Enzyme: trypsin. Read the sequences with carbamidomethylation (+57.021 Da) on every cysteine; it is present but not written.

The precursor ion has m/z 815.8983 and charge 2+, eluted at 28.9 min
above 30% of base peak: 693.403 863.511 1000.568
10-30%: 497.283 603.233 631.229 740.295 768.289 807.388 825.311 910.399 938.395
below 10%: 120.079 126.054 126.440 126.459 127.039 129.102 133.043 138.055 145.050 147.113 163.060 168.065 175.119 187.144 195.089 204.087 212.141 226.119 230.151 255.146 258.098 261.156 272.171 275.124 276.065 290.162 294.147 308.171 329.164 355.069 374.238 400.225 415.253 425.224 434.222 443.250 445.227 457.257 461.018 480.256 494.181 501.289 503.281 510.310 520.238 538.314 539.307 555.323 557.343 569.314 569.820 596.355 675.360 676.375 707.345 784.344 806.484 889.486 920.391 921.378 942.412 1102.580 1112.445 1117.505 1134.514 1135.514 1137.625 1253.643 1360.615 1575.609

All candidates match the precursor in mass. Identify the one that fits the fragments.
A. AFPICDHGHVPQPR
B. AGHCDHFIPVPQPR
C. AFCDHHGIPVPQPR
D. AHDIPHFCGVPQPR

C: AFCDHHGIPVPQPR.

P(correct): 99%
Fragment matches: 693.40 (y6), 863.51 (y8), 1000.57 (y9), 497.28 (y4), 807.39 (precursor-NH3++), 938.40 (b8), 768.29 (b6), 825.31 (b7), 603.23 (a5), 740.30 (a6), 910.40 (a8), 631.23 (b5), 272.17 (y2), 255.15 (y2-NH3), 806.48 (y7), 275.12 (int HH), 480.26 (y4-NH3), 175.12 (y1), 308.17 (int HGI), 1134.51 (b10), 445.23 (int HHGI), 1137.63 (y10), 276.07 (int CD), 569.31 (y10++), 920.39 (b8-H2O), 596.36 (y5), 226.12 (int PQ), 133.04 (imm C(cam)), 120.08 (imm F), 676.38 (y6-NH3), 195.09 (int HG), 400.23 (y3)